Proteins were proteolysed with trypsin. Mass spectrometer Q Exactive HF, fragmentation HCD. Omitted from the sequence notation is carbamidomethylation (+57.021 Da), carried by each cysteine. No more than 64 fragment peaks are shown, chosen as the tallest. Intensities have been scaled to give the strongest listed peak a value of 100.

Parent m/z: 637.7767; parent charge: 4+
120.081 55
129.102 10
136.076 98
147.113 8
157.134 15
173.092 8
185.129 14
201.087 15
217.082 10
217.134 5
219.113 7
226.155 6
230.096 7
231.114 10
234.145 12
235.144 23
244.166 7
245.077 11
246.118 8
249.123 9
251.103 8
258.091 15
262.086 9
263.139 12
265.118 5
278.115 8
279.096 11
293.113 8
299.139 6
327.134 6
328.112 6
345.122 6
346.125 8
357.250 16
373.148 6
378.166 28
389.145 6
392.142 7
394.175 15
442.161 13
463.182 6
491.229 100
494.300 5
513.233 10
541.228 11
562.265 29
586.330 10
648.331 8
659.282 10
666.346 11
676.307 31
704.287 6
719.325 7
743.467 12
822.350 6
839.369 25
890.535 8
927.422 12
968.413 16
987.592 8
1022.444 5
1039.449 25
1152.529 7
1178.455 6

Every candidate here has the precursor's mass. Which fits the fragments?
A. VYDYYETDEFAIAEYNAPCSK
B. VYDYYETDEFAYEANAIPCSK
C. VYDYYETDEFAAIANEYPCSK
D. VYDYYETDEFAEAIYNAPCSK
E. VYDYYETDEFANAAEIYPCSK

Pick A, VYDYYETDEFAIAEYNAPCSK.

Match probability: 99%
What each peak is: 491.229 y4, 136.076 Y immonium, 120.081 F immonium, 676.307 y6, 562.265 y5, 378.166 b3, 839.369 y7, 1039.449 y9, 235.144 a2, 968.413 y8, 394.175 y3, 201.087 internal AE, 157.134 internal AI-CO, 258.091 internal PC, 185.129 internal AI, 442.161 internal YDY, 234.145 y2, 263.139 b2, 541.228 b4, 245.077 internal DE, 279.096 internal YD, 217.082 internal TD, 129.102 y1-H2O, 513.233 a4, 659.282 y6-NH3, 147.113 y1, 173.092 internal AE-CO, 246.118 y4^2, 293.113 internal YE, 346.125 internal ETD, 278.115 internal YN, 251.103 internal YD-CO, 392.142 internal DEF, 1152.529 y10, 230.096 internal PC-CO, 219.113 internal FA, 328.112 internal ETD-H2O, 704.287 b5, 1178.455 b9, 822.350 y7-NH3, 299.139 internal YY-CO, 327.134 internal YY, 345.122 internal PCS, 463.182 internal DEFA, 265.118 internal YE-CO
Apparently also in the isolation window: TCPKPDDLPFSTVVPLK (3+), giving 262.086 b2, 357.250 y3, 743.467 y7, 890.535 y8, 927.422 b8, 987.592 y9